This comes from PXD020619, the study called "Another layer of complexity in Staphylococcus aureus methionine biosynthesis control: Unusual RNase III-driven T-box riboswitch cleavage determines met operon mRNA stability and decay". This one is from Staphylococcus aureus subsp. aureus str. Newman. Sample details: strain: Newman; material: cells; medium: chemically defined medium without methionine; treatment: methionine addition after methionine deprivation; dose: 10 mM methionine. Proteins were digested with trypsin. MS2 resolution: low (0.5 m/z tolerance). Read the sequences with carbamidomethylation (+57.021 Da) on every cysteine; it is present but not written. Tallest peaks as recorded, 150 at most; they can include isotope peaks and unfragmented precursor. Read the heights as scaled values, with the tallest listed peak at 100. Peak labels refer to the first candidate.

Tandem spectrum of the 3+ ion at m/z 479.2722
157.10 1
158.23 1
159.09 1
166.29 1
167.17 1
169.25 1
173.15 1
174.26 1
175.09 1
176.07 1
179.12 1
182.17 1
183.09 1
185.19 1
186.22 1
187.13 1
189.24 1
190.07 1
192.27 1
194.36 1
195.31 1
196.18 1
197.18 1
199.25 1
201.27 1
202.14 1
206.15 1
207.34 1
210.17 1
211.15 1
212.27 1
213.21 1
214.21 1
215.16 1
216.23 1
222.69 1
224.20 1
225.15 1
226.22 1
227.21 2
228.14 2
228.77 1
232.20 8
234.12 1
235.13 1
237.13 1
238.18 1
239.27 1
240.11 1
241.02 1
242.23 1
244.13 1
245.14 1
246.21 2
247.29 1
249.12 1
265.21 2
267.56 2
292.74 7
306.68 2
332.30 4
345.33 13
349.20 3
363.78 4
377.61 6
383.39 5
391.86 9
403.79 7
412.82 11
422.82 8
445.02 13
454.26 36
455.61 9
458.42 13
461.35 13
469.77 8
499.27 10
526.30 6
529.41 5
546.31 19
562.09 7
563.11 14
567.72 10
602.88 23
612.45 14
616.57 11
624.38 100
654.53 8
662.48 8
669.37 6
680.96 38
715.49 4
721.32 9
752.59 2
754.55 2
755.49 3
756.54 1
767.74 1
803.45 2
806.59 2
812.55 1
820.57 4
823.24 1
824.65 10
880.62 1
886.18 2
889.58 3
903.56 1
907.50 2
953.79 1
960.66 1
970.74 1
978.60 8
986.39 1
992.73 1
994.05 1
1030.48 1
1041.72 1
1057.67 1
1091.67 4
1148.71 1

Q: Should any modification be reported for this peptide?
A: None.

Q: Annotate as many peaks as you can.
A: 391.86 b7^2, 403.79 y8-18^2, 412.82 y8^2, 454.26 b12^3, 469.77 y9^2, 499.27 b4 or b9^2, 567.72 b10^2, 612.45 b5, 624.38 b11^2, 654.53 y6, 669.37 b6, 680.96 b12^2, 806.59 y8-18, 824.65 y8

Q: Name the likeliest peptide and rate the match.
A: DRNLIGLQSHLLG [99%]

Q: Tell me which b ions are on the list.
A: b5, b6, b7, b10, b11 and b12.

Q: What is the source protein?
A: 5-methyltetrahydrofolate-homocysteine methyltransferase (metH, A0A0H3KAS5), residues 390 to 402.